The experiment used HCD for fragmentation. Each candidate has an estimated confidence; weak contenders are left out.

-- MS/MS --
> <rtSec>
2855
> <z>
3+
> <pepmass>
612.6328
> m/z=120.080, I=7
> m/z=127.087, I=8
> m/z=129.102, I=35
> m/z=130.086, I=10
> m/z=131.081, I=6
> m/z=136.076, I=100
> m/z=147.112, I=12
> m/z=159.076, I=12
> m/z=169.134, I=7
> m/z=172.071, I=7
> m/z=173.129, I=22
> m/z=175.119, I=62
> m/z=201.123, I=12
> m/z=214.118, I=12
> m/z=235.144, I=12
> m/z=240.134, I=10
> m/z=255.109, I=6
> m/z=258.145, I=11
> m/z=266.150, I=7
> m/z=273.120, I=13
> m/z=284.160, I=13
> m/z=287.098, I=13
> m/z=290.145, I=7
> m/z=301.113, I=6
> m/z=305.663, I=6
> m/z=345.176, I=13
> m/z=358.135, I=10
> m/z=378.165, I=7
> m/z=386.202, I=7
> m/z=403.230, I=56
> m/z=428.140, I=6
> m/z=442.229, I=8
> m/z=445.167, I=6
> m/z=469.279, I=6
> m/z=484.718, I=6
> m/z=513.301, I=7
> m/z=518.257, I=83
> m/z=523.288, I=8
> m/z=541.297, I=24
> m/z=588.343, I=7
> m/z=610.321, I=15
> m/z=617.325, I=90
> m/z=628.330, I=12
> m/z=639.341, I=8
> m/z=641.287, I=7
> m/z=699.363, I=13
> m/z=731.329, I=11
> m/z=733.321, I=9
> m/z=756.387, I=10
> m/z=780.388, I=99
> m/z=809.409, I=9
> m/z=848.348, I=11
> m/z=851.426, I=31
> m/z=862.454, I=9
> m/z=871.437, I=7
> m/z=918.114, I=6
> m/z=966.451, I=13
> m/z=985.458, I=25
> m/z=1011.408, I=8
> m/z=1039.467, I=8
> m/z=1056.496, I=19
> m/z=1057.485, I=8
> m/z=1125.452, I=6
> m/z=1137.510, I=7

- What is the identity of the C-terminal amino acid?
  Arginine [R].

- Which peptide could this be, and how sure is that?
  KESPVSAGNDAYVDLDR
P(correct): 0.99
Runners-up: none found

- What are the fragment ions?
  m/z 131.081: internal-SA-CO
m/z 136.076: Y immonium
m/z 159.076: internal-SA
m/z 172.071: internal-GN
m/z 175.119: y1
m/z 240.134: b2-H2O
m/z 258.145: b2
m/z 266.150: internal-SPV-H2O
m/z 273.120: y2-NH3
m/z 284.160: internal-SPV
m/z 287.098: internal-GND
m/z 290.145: y2
m/z 301.113: internal-NDA
m/z 305.663: b6-H2O(2+)
m/z 345.176: b3
m/z 358.135: internal-AGND
m/z 378.165: internal-YVD
m/z 386.202: y3-NH3
m/z 403.230: y3
m/z 442.229: b4
m/z 484.718: b10-NH3(2+)
m/z 513.301: a5
m/z 518.257: y4
m/z 523.288: b5-H2O
m/z 541.297: b5
m/z 610.321: b6-H2O
m/z 617.325: y5
m/z 628.330: b6
m/z 699.363: b7
m/z 756.387: b8
m/z 780.388: y6
m/z 851.426: y7
m/z 966.451: y8
m/z 985.458: b10
m/z 1039.467: b11-NH3
m/z 1056.496: b11
m/z 1137.510: y10